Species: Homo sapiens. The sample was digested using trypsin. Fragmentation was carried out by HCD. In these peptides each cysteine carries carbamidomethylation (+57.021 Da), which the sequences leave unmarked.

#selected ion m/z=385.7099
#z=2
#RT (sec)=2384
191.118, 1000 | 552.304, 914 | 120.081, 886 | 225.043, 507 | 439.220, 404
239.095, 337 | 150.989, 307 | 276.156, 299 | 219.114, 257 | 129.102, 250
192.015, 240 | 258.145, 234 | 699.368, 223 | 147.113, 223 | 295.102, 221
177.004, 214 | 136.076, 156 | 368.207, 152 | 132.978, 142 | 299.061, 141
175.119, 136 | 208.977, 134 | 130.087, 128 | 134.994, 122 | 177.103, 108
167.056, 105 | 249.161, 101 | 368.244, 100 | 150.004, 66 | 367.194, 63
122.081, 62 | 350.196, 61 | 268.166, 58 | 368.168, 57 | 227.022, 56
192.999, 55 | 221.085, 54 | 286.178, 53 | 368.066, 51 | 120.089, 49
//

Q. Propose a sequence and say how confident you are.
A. AFLYEK
P(correct): 0.90
Close rivals: AFIYEK - 0.05
Leucine and isoleucine cannot be told apart here.

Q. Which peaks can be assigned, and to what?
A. 120.081 imm F, 129.102 y1-H2O+, 130.087 y1-NH3+, 136.076 imm Y, 147.113 y1+, 191.118 a2+, 219.114 b2+, 258.145 y2-H2O+, 276.156 y2+, 439.220 y3+, 552.304 y4+, 699.368 y5+

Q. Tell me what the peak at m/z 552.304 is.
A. The peak at m/z 552.304 comes from y4+, that is, the last 4 residues (LYEK), charge 1+.